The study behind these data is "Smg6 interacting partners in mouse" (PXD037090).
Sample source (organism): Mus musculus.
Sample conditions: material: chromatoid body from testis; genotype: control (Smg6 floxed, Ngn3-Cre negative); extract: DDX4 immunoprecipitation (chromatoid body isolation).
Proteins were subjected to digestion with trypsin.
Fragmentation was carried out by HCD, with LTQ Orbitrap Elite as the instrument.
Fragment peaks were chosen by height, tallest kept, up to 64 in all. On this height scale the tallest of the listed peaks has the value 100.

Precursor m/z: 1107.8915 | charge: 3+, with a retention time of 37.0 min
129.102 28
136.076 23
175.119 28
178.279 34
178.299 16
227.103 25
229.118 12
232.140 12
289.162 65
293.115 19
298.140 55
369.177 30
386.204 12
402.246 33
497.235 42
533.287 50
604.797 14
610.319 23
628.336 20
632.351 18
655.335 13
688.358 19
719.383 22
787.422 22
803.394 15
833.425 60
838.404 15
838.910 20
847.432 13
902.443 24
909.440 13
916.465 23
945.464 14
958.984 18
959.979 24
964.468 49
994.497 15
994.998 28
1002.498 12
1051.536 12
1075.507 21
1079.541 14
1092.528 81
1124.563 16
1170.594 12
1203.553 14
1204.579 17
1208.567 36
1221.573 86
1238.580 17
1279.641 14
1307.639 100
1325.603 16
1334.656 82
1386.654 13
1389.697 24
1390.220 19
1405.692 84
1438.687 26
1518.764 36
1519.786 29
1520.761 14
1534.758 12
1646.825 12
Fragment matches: y1 175.119; y2 232.140; y3 289.162; y4 402.246; y5 533.287; y6 632.351; y7 719.383; y8 833.425; y9 964.468; y10 1092.528; y11 1221.573; y12 1334.656; y13 1405.692; y14 1518.764; y15 1646.825; b6 688.358; b7 787.422; b8 916.465; b9 1079.541; b10 1208.567; b10²⁺ 604.797; b11 1307.639; b15²⁺ 838.404; b16²⁺ 902.443; b17²⁺ 958.984; b18²⁺ 994.497; y10-NH3 1075.507; y11-H2O 1203.553; b21-H2O²⁺ 1170.594; b25-NH3²⁺ 1386.654; a9 1051.536; a11 1279.641; internal PE 227.103; internal VE 229.118; internal EY 293.115; internal PEA 298.140; internal PEAA 369.177; internal PEAAQ 497.235; internal PEAAQL 610.319; immonium Y 136.076; b15²⁺+i 838.910; b18²⁺+i 994.998
Peptide: HKGFAFVEYEVPEAAQLALEQMNSVMLGGR
Confidence: 90%
Runners-up: none close
PTMs: none
Monoisotopic mass: 3320.6322 Da
Intensity explained: 78%
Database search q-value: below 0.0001
Measured neutral mass: 3320.653 Da
Residues the ladder does not order: H1-F6, P12-A15